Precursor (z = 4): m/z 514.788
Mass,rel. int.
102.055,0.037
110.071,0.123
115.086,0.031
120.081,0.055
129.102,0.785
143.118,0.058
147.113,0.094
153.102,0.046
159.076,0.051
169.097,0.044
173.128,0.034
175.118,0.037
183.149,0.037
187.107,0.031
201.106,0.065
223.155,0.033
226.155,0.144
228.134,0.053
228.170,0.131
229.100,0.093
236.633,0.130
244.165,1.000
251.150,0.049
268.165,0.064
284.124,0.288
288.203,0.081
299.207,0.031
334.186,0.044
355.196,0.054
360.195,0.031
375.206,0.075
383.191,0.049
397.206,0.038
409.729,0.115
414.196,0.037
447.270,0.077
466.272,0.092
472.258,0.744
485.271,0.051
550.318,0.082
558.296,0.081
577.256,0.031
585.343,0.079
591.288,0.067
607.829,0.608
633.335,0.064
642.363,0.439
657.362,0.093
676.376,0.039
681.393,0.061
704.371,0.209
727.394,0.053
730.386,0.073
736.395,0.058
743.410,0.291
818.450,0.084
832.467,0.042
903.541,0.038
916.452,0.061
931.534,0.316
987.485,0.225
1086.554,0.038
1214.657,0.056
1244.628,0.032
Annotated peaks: 147.113 y1; 244.165 y2; 375.206 y3; 472.258 y4; 236.633 y4^2; 585.343 y5; 642.363 y6; 743.410 y7; 228.170 b2; 299.207 b3; 485.271 b5; 681.393 b7; 818.450 b8; 409.729 b8^2; 931.534 b9; 466.272 b9^2; 550.318 b11^2; 1214.657 b12; 607.829 b12^2; 657.362 b13^2; 736.395 b15^2; 129.102 y1-H2O; 226.155 y2-H2O; 727.394 b15-H2O^2; 832.467 b17-H2O^2; 903.541 a9; 159.076 int TG; 169.097 int PA; 201.106 int PM-CO; 223.155 int HI-CO; 229.100 int PM; 251.150 int HI; 268.165 int GLP; 284.124 int GEP; 334.186 int PVH; 383.191 int GEPV; 397.206 int IPAD; 447.270 int PVHI; 102.055 E immonium; 110.071 H immonium
Hits:
1. VKAGEPVHIPADVTGLPMPK [0.99]
Monoisotopic mass: 2055.1187 Da
Matched intensity: 82%
Cleavages seen: 15 of 19
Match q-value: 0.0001
Organism: Homo sapiens
Measured neutral mass: 2055.123 Da

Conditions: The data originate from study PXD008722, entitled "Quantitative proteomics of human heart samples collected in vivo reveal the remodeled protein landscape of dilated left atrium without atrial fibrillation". Source organism: Homo sapiens. Recorded for this sample: material: right atrium biopsy; clinical group: mitral valve regurgitation; fraction: 12. Cleaved with trypsin. Instrument: Q Exactive (fragmentation by HCD).